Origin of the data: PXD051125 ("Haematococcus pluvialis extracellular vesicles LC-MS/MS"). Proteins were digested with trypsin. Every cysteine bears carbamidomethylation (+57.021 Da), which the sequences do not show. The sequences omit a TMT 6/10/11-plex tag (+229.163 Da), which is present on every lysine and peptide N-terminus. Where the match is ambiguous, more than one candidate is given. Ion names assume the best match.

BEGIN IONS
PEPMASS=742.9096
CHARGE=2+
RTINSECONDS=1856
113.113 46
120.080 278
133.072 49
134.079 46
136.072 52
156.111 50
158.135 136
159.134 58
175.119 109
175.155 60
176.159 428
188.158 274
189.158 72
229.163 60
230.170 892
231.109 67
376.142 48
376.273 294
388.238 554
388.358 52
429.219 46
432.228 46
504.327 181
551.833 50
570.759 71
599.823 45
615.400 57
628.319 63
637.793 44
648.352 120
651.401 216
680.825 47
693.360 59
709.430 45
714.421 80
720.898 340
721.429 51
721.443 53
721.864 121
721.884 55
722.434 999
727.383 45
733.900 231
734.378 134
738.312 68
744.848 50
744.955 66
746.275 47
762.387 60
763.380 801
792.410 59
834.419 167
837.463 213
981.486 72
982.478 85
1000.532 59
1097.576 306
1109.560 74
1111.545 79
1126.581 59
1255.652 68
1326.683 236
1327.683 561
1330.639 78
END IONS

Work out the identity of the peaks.
722.434	y4
230.170	cleaved tag
763.380	b5
388.238	b2
1097.576	y7
376.273	y1
120.080	immonium F
733.900	precursor-H2O++
651.401	y3
837.463	y5
504.327	y2
834.419	b6
648.352	b4
1109.560	b8
981.486	b7
1000.532	y6
599.823	y8++

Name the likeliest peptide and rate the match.
1. GTPYDAFQK | confident